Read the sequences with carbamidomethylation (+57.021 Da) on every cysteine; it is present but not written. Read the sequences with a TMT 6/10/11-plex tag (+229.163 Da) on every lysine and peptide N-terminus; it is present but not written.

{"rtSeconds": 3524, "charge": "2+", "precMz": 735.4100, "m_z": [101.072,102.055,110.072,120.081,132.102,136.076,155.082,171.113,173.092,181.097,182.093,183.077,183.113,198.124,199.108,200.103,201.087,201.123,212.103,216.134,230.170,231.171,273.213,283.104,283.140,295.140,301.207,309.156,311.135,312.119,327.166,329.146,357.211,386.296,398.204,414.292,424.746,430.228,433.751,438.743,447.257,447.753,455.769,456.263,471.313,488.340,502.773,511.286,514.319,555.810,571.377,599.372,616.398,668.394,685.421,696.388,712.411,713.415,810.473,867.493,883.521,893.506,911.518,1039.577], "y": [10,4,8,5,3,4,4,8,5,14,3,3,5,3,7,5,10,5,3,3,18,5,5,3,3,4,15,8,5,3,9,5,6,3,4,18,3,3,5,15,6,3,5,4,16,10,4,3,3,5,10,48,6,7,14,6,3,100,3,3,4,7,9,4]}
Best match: ALGQNPTQAEVL
Confidence: 99%
Modifications: only the fixed ones
Molecular formula: C61[13C]4H109N16[15N]O21
Calculated mass: 1468.8088 Da
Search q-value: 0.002
Protein match: Myosin light chain 3 (Myl3, P09542)
Taxon: Mus musculus
Peptide ends: one end was not made by the enzyme
Residues the ladder does not order: A9-E10
Annotated peaks: 132.10 -> y1, 231.17 -> y2, 301.21 -> b1, 414.29 -> b2, 471.31 -> b3, 599.37 -> b4, 713.42 -> b5, 810.47 -> b6, 911.52 -> b7, 1039.58 -> b8, 696.39 -> b5-NH3, 893.51 -> b7-H2O, 273.21 -> a1, 386.30 -> a2, 571.38 -> a4, 685.42 -> a5, 883.52 -> a7, 171.11 -> int. LG, 173.09 -> int. AE-CO, 181.10 -> int. PT-H2O, 183.08 -> int. AE-H2O, 199.11 -> int. PT, 200.10 -> int. QA, 201.09 -> int. AE, 212.10 -> int. NP, 309.16 -> int. PTQ-H2O, 311.14 -> int. QAE-H2O, 327.17 -> int. PTQ, 329.15 -> int. QAE, 398.20 -> int. PTQA, 101.07 -> Q immonium, 102.06 -> E immonium, 230.17 -> whole tag

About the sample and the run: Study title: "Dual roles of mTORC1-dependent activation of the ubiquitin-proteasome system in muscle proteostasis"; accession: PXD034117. The sample was sourced from Mus musculus. Experimental condition: material: skeletal muscle. Enzymatic digestion was performed using trypsin. The mass spectrometer was Q Exactive HF.